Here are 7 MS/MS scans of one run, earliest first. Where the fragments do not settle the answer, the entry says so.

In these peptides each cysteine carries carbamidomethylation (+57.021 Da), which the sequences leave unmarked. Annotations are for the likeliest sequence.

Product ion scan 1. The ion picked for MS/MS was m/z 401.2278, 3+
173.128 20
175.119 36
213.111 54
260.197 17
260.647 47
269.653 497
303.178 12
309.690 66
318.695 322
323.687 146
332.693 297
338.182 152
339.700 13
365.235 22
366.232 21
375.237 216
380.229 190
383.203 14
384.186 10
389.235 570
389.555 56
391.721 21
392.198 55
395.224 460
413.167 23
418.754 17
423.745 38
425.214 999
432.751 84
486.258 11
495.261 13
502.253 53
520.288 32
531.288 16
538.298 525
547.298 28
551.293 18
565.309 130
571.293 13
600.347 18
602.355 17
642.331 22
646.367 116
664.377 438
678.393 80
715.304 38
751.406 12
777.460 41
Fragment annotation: 175.12 = y1 | 338.18 = y2 | 425.21 = y3 | 213.11 = y3^2+ | 538.30 = y4 | 269.65 = y4^2+ | 495.26 = y9^2+ | 565.31 = b6 | 664.38 = b7 | 332.69 = b7^2+ | 777.46 = b8 | 389.24 = b8^2+ | 432.75 = b9^2+ | 520.29 = y4-18 | 260.65 = y4-18^2+ | 486.26 = y9-18^2+ | 547.30 = b6-18 | 646.37 = b7-18 | 323.69 = b7-18^2+ | 380.23 = b8-18^2+ | 423.75 = b9-18^2+ | 395.22 = parent-18^3+
Assignment: VLHAGSVLSYR (confidence 99%)

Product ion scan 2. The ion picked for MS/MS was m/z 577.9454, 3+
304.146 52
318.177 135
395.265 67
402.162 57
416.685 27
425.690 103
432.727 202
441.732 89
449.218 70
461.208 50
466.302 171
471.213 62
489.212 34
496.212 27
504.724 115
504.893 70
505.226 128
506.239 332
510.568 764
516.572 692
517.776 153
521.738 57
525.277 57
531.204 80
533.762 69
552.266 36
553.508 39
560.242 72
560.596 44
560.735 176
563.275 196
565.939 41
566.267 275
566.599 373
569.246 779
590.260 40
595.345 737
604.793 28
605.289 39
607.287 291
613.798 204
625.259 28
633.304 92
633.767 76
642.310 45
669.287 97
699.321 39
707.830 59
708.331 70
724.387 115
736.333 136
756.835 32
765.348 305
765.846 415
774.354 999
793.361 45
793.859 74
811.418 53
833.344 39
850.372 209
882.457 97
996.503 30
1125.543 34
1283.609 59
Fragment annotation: 318.18 = y3 | 449.22 = y4 | 506.24 = y5 | 607.29 = y6 | 304.15 = y6^2+ | 736.33 = y7 | 850.37 = y8 | 425.69 = y8^2+ | 461.21 = y9^2+ | 504.72 = y10^2+ | 569.25 = y11^2+ | 633.77 = y12^2+ | 669.29 = y13^2+ | 774.35 = y15^2+ | 516.57 = y15^3+ | 395.27 = b4 | 466.30 = b5 | 595.35 = b6 | 724.39 = b7 | 811.42 = b8 | 882.46 = b9 | 996.50 = b10 | 1125.54 = b11 | 1283.61 = b13 | 489.21 = y5-17 | 590.26 = y6-17 | 833.34 = y8-17 | 416.69 = y8-18^2+ | 496.21 = y10-17^2+ | 560.24 = y11-18^2+ | 560.74 = y11-17^2+ | 625.26 = y12-17^2+ | 765.35 = y15-18^2+ | 765.85 = y15-17^2+ | 402.16 = internal ESAN | 505.23 = y10^2+ M+1
Assignment: LAPLAEESANETGMGNK (confidence 99%)

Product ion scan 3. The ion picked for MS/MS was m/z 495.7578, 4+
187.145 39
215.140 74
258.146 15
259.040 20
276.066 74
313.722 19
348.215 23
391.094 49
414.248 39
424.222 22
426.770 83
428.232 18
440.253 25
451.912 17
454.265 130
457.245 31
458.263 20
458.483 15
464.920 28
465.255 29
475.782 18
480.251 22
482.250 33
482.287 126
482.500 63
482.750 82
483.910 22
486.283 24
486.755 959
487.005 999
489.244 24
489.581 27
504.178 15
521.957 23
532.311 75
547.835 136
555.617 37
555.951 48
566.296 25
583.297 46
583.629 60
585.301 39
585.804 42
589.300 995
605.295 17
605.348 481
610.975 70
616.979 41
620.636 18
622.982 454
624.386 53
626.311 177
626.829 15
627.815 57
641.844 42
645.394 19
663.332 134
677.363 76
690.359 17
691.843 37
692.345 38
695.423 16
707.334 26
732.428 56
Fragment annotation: no ion series assigned
Assignment: not identified

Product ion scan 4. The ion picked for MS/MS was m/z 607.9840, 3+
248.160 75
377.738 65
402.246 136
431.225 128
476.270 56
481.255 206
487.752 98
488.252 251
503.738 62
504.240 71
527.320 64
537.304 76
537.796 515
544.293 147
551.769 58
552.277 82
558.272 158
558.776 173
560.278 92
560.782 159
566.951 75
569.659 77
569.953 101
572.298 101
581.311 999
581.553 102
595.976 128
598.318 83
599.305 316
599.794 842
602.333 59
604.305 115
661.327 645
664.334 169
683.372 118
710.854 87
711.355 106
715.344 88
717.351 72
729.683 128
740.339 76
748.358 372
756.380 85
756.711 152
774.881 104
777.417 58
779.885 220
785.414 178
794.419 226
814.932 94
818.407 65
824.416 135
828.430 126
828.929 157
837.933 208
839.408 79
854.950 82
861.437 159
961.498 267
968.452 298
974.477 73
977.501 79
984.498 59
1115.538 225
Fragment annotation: 402.25 = y4 | 604.31 = y6 | 661.33 = y7 | 748.36 = y8 | 861.44 = y9 | 431.23 = y9^2+ | 537.30 = y11^2+ | 794.42 = y16^2+ | 961.50 = b9 | 785.41 = y16-18^2+
Assignment: SFSNEAILVISGDSGAVR (confidence 90%)

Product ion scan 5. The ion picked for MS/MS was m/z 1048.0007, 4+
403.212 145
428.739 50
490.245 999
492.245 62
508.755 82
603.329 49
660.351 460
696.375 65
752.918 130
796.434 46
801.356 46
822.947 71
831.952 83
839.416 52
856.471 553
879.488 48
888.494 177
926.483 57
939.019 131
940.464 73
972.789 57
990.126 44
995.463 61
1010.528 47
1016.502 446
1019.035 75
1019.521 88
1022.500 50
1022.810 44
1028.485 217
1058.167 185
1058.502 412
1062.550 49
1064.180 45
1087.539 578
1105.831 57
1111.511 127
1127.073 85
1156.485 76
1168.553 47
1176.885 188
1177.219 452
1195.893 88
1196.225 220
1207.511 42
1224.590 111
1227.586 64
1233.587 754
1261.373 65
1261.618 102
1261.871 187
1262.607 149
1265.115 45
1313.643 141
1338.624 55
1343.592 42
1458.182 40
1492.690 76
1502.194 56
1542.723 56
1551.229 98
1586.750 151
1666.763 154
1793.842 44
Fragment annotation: 403.21 = y3 | 490.25 = y4 | 603.33 = y5 | 660.35 = y6 | 856.47 = y8 | 428.74 = y8^2+ | 1016.50 = y9 | 508.76 = y9^2+ | 1087.54 = y10 | 1156.49 = y20^2+ | 839.42 = b8 | 940.46 = b9 | 696.38 = b13^2+ | 752.92 = b14^2+ | 796.43 = b15^2+ | 831.95 = b16^2+ | 888.49 = b17^2+ | 939.02 = b18^2+ | 1019.04 = b19^2+ | 1062.55 = b20^2+ | 1127.07 = b21^2+ | 1313.64 = b24^2+ | 1458.18 = b26^2+ | 1551.23 = b28^2+ | 1586.75 = b29^2+ | 1666.76 = b30^2+ | 822.95 = b16-18^2+ | 879.49 = b17-18^2+ | 1010.53 = b19-17^2+ | 1492.69 = b27-18^2+ | 1542.72 = b28-17^2+
Assignment: AVNFHQAATPQLLLSALTCSECNVCESVACPVGISPMR as its M+1 isotope (confidence 99%)

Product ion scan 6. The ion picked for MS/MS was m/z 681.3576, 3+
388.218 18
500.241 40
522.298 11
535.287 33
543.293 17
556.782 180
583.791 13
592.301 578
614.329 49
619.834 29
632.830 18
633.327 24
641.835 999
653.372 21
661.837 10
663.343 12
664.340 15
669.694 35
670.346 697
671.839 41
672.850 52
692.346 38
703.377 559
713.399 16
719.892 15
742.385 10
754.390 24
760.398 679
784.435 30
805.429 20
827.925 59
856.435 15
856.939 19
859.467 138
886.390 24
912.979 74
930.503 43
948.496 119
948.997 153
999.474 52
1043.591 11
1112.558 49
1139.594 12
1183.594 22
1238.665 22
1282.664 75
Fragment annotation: 388.22 = y4 | 535.29 = y5 | 703.38 = y7 | 760.40 = y8 | 859.47 = y9 | 930.50 = y10 | 1043.59 = y11 | 886.39 = b8 | 999.47 = b9 | 1112.56 = b10 | 1183.59 = b11 | 1282.66 = b12
Assignment: QGTQQDEVIIAVGPAFGLAQ (confidence 90%)

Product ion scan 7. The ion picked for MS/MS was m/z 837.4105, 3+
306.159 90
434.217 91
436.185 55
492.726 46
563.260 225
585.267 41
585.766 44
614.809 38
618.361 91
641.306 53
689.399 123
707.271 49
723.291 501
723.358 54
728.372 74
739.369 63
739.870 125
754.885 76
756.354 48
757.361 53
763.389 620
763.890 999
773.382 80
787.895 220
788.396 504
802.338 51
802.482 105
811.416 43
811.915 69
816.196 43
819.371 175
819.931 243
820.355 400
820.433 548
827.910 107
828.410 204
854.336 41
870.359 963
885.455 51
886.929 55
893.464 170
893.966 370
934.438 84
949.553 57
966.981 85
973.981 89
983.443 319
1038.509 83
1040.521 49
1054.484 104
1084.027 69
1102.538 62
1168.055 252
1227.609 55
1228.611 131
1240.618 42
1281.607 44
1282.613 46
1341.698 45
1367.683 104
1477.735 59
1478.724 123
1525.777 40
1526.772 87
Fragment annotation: 306.16 = y2 | 434.22 = y3 | 563.26 = y4 | 723.29 = y5 | 870.36 = y6 | 983.44 = y7 | 1054.48 = y8 | 1281.61 = y10 | 641.31 = y10^2+ | 1477.74 = y12 | 739.37 = y12^2+ | 787.90 = y13^2+ | 934.44 = b8 | 1227.61 = b11 | 1525.78 = b14 | 827.91 = y14-17^2+ | 707.27 = b6-17 | 773.38 = b7-64 | 819.37 = b7-18 | 820.36 = b7-17 | 618.36 = internal PPPVLN | 739.87 = y12^2+ M+1 | 788.40 = y13^2+ M+1 | 828.41 = y14-17^2+ M+1 | 1228.61 = b11 M+1 | 1282.61 = y10 M+1 | 1526.77 = b14 M+1
Assignment: NLDSFM[Oxidation]LPPPVLNALFCEQMR as its M+2 isotope (confidence 99%)

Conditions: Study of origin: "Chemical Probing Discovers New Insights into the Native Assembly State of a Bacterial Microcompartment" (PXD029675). The biological source of the sample is Salmonella enterica subsp. enterica serovar Typhimurium str. LT2. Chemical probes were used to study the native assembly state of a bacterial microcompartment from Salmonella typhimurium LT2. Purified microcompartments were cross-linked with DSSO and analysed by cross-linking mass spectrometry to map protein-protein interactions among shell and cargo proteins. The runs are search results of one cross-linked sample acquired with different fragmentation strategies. Sample details: strain: LT2; treatment: DSSO cross-linker. Digestion was done with trypsin. Acquisition: CID on Orbitrap Fusion Lumos.